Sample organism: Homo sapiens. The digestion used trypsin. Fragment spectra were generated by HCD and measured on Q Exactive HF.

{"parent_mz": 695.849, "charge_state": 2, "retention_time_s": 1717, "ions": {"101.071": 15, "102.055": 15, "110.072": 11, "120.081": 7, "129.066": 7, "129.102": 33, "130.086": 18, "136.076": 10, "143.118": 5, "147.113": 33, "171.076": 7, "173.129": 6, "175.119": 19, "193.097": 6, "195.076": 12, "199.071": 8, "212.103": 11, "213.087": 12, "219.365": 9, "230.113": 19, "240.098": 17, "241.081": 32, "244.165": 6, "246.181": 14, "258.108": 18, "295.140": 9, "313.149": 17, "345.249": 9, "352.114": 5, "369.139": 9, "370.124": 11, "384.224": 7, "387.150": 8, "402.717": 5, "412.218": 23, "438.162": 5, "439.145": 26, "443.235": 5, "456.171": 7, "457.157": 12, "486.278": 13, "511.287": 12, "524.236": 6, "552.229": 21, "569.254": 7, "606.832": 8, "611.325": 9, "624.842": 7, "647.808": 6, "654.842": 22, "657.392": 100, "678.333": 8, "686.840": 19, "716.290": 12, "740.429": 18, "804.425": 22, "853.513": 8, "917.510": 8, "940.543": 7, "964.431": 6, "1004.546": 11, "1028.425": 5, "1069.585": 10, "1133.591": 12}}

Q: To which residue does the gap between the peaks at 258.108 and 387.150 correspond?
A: A gap of 129.042 fits glutamate (E), residue mass 129.043.

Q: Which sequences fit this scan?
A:
#1 QEESLM(ox)PSQVVK: 0.99

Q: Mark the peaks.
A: 101.071 -> a1, 102.055 -> immonium E, 129.102 -> y1-H2O, 130.086 -> y1-NH3, 147.113 -> y1, 230.113 -> a2, 240.098 -> b2-H2O, 241.081 -> b2-NH3, 246.181 -> y2, 258.108 -> b2, 295.140 -> internal PSQ-H2O, 313.149 -> internal PSQ, 345.249 -> y3, 369.139 -> b3-H2O, 370.124 -> b3-NH3, 387.150 -> b3, 402.717 -> y7^2, 412.218 -> internal PSQV, 456.171 -> b4-H2O, 457.157 -> b4-NH3, 511.287 -> internal PSQVV, 569.254 -> b5-H2O, 657.392 -> y6, 686.840 -> p-H2O^2, 716.290 -> b6-H2O, 740.429 -> y7-CH4SO, 804.425 -> y7, 853.513 -> y8-CH4SO, 917.510 -> y8, 940.543 -> y9-CH4SO, 1004.546 -> y9, 1028.425 -> b9-H2O, 1069.585 -> y10-CH4SO, 1133.591 -> y10

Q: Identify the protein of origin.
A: EH domain-containing protein 1 (EHD1, Q9H4M9), residues 399 to 410.

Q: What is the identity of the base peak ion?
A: The signal at m/z 657.392 corresponds to y6, namely the last 6 residues (PSQVVK), charge 1+.

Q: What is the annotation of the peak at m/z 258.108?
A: That peak, m/z 258.108, is b2: the first 2 residues (QE), charge 1+.